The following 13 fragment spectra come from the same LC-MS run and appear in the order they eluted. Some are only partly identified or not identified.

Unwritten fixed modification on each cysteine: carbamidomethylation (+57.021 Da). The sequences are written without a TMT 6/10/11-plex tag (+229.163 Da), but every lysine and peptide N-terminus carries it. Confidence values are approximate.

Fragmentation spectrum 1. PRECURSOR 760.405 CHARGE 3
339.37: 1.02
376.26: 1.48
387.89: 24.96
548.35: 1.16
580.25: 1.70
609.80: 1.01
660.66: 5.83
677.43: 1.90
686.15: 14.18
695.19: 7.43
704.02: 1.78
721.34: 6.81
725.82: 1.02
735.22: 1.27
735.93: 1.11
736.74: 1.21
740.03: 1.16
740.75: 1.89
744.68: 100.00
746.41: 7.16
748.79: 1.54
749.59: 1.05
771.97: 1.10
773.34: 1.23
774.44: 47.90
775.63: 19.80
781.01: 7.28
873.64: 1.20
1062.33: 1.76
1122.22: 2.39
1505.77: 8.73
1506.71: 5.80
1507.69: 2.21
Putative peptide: SLAGPSSEMETSVPPGFK (prob. 90%)
Theoretical neutral mass: 2278.1921 Da
Share of listed intensity explained: 76%
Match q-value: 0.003
From protein: Nuclear protein localization protein 4 homolog (NPLOC4, Q8TAT6)
Stretches of unproven order: S1-T11, S12-V13, P15-F17
Assignments:
y1: 376.26
y4: 677.43
y5: 774.44
y5 2+: 387.89
b11 2+: 660.66
b13: 1505.77
b13-H2O 2+: 744.68
y5 isotope: 775.63
b13 isotope: 1506.71

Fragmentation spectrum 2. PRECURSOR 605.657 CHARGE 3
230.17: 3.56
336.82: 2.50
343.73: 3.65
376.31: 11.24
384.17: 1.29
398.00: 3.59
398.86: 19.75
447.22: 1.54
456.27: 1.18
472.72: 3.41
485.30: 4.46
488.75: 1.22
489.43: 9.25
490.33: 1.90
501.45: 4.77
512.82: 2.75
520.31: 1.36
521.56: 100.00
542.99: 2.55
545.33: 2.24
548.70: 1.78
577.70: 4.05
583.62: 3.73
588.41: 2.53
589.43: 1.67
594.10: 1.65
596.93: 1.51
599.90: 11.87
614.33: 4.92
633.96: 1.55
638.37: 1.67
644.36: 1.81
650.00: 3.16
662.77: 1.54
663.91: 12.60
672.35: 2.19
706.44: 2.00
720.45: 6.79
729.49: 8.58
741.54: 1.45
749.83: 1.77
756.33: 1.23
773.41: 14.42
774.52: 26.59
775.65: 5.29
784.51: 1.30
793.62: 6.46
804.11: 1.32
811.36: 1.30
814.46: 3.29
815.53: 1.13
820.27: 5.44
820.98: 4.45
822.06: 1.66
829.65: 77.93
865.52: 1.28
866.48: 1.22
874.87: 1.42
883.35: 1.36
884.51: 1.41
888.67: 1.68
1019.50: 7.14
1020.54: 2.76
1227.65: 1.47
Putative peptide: SNNVEMDWVLK plus a sodium ion in place of a proton (+21.982 Da), site not determined (prob. 90%)
From protein: Heterogeneous nuclear ribonucleoprotein H (HNRNPH1, P31943)
Assignments:
y1: 376.31
y2: 489.43
y3: 588.41
y4: 774.52
b3: 545.33
b5: 773.41
b8 2+: 614.33
b9 2+: 663.91
b10 2+: 720.45
b7 2+ or y6 2+: 521.56
prec-H2O 3+: 599.90
y2 isotope: 490.33
y4 isotope: 775.65

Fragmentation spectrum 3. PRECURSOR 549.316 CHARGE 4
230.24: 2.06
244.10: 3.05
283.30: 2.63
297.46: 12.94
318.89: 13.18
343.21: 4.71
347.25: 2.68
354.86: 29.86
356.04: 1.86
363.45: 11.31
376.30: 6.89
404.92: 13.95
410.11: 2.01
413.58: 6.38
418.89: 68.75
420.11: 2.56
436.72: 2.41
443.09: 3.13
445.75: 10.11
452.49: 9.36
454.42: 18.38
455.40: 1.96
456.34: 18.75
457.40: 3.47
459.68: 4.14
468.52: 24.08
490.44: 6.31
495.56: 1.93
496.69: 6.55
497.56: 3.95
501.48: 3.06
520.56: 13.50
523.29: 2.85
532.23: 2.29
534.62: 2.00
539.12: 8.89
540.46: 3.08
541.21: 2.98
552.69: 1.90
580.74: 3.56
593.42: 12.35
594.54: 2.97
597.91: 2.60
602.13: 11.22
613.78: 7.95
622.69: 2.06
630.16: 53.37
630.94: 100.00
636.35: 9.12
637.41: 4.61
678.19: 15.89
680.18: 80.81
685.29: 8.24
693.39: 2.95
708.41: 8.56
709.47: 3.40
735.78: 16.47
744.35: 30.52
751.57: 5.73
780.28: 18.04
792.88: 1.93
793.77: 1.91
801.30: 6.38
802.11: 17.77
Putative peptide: unknown

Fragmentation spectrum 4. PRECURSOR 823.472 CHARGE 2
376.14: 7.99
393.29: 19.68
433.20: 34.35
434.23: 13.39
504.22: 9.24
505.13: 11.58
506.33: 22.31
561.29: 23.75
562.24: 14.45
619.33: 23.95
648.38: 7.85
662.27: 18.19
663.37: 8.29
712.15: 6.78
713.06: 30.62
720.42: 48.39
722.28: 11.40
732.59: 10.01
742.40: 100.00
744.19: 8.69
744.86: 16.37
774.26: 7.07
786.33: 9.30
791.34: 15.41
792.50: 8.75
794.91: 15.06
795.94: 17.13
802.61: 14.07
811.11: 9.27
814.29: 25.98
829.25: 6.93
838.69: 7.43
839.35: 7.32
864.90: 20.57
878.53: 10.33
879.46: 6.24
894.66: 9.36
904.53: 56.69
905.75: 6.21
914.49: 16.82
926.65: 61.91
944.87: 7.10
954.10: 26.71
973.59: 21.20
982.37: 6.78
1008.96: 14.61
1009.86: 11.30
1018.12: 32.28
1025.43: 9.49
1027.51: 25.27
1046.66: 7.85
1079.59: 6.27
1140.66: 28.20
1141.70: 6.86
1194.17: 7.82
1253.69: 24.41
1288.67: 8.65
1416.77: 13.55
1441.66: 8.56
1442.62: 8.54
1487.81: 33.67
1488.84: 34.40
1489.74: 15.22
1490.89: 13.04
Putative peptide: YIIIGDMGVGK with a sodium ion in place of a proton (+21.982 Da); the site is not settled (prob. 90%)
From protein: Ras-related protein Rab-14 (RAB14, P61106)
Assignments:
y1: 376.14
y2: 433.20
y5: 720.42
y7: 914.49
y8: 1027.51
y9: 1140.66
y10: 1253.69
b1: 393.29
b2: 506.33
b3: 619.33
b4: 732.59
b6: 926.65
y6-H2O: 839.35
prec-H2O 2+: 814.29
y2 isotope: 434.23
y9 isotope: 1141.70

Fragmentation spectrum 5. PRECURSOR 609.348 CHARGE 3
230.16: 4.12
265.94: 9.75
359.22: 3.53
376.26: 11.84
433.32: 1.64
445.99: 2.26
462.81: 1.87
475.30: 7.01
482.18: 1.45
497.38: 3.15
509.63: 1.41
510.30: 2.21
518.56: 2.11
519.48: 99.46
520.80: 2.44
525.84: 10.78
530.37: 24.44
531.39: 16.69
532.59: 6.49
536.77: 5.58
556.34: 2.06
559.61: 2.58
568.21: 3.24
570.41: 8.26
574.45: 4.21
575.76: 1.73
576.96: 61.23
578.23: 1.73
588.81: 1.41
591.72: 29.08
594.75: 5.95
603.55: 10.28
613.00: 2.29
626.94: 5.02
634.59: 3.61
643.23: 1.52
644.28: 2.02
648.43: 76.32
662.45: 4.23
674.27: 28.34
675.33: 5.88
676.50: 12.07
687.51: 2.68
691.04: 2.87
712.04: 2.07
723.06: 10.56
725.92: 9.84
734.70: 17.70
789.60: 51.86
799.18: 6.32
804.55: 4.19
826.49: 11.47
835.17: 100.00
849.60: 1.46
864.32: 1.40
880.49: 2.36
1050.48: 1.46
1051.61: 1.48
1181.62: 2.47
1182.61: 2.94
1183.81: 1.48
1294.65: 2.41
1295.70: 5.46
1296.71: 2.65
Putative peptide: unknown

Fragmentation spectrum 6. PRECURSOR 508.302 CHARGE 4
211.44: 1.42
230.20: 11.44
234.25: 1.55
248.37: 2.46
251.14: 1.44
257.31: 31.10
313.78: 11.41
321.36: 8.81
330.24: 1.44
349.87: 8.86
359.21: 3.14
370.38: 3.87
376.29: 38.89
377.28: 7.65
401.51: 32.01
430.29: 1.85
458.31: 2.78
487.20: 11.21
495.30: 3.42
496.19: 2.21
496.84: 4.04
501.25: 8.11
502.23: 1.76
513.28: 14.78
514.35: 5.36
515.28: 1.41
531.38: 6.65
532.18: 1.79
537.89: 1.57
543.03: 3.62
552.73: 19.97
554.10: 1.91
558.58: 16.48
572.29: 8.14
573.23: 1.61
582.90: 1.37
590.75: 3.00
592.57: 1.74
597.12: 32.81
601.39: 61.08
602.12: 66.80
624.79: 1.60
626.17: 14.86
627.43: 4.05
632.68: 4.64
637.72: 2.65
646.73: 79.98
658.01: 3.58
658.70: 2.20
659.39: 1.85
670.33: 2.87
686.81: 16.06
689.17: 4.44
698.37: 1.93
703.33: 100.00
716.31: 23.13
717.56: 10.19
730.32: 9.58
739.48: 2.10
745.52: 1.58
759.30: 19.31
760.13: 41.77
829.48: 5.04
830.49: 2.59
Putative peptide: not identified

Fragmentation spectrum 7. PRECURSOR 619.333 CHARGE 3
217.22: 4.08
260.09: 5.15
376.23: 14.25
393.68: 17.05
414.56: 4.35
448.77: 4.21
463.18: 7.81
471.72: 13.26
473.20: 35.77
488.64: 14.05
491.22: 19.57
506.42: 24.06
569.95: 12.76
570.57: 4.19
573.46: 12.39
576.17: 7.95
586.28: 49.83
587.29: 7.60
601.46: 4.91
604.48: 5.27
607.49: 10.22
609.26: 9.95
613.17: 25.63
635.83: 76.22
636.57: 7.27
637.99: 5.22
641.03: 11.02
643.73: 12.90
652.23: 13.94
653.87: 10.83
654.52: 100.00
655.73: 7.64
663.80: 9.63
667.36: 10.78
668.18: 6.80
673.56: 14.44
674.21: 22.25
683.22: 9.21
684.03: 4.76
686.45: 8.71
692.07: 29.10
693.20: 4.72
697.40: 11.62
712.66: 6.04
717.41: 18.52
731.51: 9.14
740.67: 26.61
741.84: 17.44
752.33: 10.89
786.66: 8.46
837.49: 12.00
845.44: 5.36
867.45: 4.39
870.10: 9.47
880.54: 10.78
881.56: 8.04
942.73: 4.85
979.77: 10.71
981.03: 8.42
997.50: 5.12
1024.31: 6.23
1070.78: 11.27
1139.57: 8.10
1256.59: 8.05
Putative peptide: unassigned

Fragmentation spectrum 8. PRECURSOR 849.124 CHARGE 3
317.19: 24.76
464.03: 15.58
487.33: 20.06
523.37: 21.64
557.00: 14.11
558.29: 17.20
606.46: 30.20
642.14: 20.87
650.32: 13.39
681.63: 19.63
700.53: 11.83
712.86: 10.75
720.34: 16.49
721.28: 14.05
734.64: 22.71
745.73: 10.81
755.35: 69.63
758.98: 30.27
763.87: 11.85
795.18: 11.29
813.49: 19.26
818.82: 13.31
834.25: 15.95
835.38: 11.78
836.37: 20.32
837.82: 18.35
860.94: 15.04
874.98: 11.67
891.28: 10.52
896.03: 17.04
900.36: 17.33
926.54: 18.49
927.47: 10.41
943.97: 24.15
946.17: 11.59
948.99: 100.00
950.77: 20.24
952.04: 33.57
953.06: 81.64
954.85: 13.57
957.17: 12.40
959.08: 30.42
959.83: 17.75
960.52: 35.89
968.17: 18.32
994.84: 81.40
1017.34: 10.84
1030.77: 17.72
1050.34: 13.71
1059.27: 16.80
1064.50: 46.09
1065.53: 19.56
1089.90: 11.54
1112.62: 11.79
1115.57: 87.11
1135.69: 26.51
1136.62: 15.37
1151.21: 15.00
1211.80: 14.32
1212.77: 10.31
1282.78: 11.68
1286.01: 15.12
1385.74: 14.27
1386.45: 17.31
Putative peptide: SAIAQLLGEVAQGNENYAGIAAR (prob. 99%)
Theoretical neutral mass: 2544.3499 Da
Share of listed intensity explained: 31%
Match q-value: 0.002
From protein: Talin-1 (TLN1, Q9Y490)
Stretches of unproven order: S1-Q5, G8-E9, N14-Y17, G19-R23
Assignments:
y5: 487.33
y6: 558.29
y11: 1135.69
b5: 700.53
b6: 813.49
b7: 926.54
b9: 1112.62
b10: 1211.80
b10 2+: 606.46
b11: 1282.78
b11 2+: 642.14
b13 2+: 734.64
b17 2+: 994.84
y3 or b1: 317.19
y22 2+ or b20 2+: 1115.57
b7 isotope: 927.47
y11 isotope: 1136.62
b10 isotope: 1212.77

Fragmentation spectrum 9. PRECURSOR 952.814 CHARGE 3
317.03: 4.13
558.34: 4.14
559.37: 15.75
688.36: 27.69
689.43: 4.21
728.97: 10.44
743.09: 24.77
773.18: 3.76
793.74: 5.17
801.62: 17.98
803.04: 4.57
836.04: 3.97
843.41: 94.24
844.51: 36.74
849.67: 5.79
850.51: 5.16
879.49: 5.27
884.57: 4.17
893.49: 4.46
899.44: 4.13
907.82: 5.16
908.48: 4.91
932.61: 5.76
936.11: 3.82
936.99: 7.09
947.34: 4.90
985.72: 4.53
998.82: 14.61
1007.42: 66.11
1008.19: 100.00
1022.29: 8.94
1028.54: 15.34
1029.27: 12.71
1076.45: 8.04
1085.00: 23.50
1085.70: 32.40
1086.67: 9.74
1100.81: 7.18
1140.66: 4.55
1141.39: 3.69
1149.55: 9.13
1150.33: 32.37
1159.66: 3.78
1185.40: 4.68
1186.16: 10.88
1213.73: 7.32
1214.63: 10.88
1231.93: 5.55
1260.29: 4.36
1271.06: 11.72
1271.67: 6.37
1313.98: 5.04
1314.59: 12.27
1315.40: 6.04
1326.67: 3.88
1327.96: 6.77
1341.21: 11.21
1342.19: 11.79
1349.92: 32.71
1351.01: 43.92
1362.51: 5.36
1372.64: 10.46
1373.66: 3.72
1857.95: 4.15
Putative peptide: SLEELPSGPPPETLSLDWVYGYR with a sodium ion in place of a proton (+21.982 Da) (unlocalised) (prob. 90%)
From protein: Echinoderm microtubule-associated protein-like 3 (EML3, Q32P44)
Assignments:
y4: 558.34
y6: 843.41
y10: 1271.67
y11: 1372.64
y15 2+: 907.82
y18 2+: 1028.54
y19 2+: 1085.00
y20 2+: 1149.55
y22 2+: 1271.06
b3: 559.37
b4: 688.36
b12 2+: 743.09
b15 2+: 893.49
b17 2+: 1007.42
b18 2+: 1100.81
b19 2+: 1150.33
b21 2+: 1260.29
b15-H2O 2+: 884.57
b17-H2O 2+: 998.82
y19-NH3 2+ or y19-H2O 2+: 1076.45
b4 isotope: 689.43
y6 isotope: 844.51
y11 isotope: 1373.66

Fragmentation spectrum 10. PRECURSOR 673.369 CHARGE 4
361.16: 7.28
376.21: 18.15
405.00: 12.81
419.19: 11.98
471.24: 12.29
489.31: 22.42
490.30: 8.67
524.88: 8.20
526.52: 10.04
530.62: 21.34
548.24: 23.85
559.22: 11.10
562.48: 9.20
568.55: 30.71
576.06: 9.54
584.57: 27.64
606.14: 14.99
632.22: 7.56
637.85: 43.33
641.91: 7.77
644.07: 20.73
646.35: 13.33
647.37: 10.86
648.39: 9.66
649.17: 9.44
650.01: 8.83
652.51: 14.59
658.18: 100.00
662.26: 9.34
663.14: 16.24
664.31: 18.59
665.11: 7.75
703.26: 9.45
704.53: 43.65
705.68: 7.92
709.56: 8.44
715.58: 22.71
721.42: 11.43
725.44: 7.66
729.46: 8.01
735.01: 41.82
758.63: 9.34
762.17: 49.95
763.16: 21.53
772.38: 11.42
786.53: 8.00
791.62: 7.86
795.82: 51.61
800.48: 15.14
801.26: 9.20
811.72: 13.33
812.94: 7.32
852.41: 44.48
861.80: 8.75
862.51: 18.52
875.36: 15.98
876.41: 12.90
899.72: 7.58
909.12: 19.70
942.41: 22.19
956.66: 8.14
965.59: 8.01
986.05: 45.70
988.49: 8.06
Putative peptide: unknown

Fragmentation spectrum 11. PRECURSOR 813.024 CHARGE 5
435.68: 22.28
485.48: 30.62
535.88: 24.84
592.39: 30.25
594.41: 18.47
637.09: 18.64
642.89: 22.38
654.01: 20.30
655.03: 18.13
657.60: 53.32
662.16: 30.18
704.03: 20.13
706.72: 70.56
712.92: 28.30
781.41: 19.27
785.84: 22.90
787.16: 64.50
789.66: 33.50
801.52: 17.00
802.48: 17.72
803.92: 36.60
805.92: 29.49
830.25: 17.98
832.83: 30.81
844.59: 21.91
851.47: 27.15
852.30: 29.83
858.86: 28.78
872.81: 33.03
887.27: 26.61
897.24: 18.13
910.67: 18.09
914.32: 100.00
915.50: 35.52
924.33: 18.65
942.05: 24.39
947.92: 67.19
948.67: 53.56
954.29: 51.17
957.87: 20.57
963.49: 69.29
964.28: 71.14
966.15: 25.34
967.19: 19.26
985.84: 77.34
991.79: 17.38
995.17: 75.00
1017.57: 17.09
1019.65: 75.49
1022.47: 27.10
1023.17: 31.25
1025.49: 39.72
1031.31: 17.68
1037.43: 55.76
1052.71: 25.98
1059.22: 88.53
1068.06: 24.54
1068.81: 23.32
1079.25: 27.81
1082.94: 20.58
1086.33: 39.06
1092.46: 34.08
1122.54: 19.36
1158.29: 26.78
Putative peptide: TLDEVTVTIPHDIYVFGTQENSVGDREWLDLLR at M+1 (prob. 70%)
Assignments:
y14 2+: 851.47
y16 2+: 966.15
y18 2+: 1068.06
y25 3+: 991.79
y26 3+: 1025.49
b14 2+: 914.32
b15 2+: 963.49
b16 2+: 1037.43

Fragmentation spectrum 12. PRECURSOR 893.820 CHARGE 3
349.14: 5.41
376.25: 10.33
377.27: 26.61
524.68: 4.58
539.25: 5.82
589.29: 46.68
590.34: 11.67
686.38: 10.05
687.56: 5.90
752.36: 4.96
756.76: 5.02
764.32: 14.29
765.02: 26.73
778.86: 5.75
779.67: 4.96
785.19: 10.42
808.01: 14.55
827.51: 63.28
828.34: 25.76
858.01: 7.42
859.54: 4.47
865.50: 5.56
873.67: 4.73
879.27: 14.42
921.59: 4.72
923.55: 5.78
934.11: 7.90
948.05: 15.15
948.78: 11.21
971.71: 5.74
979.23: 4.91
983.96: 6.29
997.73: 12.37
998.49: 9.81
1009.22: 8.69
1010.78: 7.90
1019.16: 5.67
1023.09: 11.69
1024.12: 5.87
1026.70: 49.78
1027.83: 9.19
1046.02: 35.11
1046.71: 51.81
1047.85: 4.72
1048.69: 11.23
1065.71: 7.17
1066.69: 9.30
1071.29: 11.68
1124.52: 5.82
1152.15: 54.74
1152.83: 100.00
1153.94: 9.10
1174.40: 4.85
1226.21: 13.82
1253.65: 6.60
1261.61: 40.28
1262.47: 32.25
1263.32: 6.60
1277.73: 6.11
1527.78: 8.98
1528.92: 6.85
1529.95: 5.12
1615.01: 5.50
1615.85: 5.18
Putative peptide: FPDYLTVSPPIGDLQVFYK plus a sodium ion in place of a proton (+21.982 Da), site not determined (prob. 90%)
From protein: Arginine--tRNA ligase, cytoplasmic (RARS1, P54136)
Assignments:
y1: 376.25
y2: 539.25
y3: 686.38
y4: 785.19
y6: 1026.70
y11: 1527.78
y11 2+: 764.32
y12: 1615.01
y12 2+: 808.01
y16 2+: 1046.02
y18 2+: 1152.15
b1: 377.27
b3: 589.29
b4: 752.36
b5: 865.50
b7: 1065.71
b13 2+: 827.51
b15 2+: 948.05
b16 2+: 997.73
b17 2+: 1071.29
a1: 349.14
b3 isotope: 590.34
y3 isotope: 687.56
y6 isotope: 1027.83
y11 isotope: 1528.92
y12 isotope: 1615.85

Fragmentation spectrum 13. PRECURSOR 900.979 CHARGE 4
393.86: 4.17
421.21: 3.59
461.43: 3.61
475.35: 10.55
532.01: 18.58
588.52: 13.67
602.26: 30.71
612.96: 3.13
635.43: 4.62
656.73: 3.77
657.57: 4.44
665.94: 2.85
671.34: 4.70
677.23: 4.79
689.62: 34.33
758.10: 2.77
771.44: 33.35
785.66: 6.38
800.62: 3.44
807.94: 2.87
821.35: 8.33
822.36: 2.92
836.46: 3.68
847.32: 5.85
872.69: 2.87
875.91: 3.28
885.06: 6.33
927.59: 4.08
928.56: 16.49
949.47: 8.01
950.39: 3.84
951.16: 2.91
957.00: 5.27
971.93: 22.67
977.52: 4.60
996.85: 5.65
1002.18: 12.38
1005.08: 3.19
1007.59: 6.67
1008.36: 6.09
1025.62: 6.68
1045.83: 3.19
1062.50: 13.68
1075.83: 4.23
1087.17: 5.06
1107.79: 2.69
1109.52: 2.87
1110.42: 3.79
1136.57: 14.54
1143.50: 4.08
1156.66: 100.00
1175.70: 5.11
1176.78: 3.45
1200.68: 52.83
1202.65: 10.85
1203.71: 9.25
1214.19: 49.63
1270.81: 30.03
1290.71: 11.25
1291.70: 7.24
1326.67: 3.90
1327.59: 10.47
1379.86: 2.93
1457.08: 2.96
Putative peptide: not identified

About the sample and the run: This one is from Homo sapiens. The study evaluates how the choice of heating temperatures affects the sensitivity of the proteome integral solubility alteration (PISA) thermal shift assay. Human cell line lysate was treated with a ligand (here 10 mM NAD) or control, heated at selected temperatures (52 and 54 °C), and the soluble fractions were compared by TMT-based quantitative proteomics. Sample details: material: cell line lysate. Digestion: trypsin. Fragmentation by CID; spectra measured on Orbitrap Fusion. Fragments were measured at unit resolution, so match them within 0.5 m/z.